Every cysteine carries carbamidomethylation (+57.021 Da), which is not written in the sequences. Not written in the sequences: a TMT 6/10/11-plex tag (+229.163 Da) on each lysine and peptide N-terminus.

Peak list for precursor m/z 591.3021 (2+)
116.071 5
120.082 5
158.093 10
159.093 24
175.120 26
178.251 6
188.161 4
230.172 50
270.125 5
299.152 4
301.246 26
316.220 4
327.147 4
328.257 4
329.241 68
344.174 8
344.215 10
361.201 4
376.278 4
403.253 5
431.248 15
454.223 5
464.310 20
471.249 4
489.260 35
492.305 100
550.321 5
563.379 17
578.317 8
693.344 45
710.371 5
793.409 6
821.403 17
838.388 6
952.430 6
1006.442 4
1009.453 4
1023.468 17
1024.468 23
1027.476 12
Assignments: {"175.120": "y1", "361.201": "y2", "489.260": "y3", "838.388": "y6", "344.215": "b1", "431.248": "b2", "578.317": "b3", "693.344": "b4", "821.403": "b5", "158.093": "y1-NH3", "344.174": "y2-NH3", "471.249": "y3-H2O", "316.220": "a1", "403.253": "a2", "550.321": "a3", "793.409": "a5", "120.082": "imm. F", "159.093": "imm. W", "230.172": "tag ion"}
What it could be:
1. NSFDQWR | 0.99
Molecular formula: C50[13C]4H77N14[15N]O15
Theoretical neutral mass: 1180.5828 Da
Error: +5.8 ppm
Explained intensity: 46%
Backbone bonds with an ion: 6 of 6
From protein: Carboxynorspermidine decarboxylase (Dhaf_1556, B8FP81)
Species: Desulfitobacterium hafniense
Neutral mass: 1180.590 Da

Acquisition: In terms of species, the sample is from Desulfitobacterium hafniense DCB-2. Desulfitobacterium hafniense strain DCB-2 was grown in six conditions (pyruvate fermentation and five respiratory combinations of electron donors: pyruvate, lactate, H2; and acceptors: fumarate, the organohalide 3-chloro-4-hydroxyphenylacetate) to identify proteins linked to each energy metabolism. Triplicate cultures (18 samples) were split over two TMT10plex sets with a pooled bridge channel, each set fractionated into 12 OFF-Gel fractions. Cell pellets sonicated, SDS-solubilised, FASP digestion with Lys-C/trypsin, TMT10plex labelling, pooled, OFF-Gel fractionation into 12 fractions; nano RP C18 LC on Orbitrap Fusion Lumos, top-speed DDA with HCD. Experimental condition: strain: DCB-2; material: cells; extract: OFF-Gel peptide fraction; fraction: 07. Proteins were cut into peptides with trypsin. MS/MS on Orbitrap Fusion Lumos, fragmentation by HCD.